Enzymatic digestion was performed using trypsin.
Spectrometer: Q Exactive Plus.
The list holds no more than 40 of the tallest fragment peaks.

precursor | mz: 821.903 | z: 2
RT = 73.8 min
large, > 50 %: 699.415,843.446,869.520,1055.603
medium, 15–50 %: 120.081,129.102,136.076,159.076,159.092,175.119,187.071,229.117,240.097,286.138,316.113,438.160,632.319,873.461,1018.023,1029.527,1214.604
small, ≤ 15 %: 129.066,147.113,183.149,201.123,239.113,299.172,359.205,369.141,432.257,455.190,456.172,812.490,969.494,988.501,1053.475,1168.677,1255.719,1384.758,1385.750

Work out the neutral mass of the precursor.
Evaluating 2 × (m/z − 1.00728) gives 1641.791 Da.

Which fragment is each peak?
159.076: a2
159.092: imm. W
175.119: y1
187.071: b2
299.172: int. IGQ
316.113: b3
432.257: y4
843.446: y7
1029.527: y8
1214.604: y10

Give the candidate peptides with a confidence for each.
DAEIGQWPWQGSLR (99%)
Apparently also in the isolation window: QQESLWGLPSVIQR/2 at m/z 820.94, with y6 699.415, y8 869.520, y9 1055.603, y10 1168.677, y11 1255.719, y12 1384.758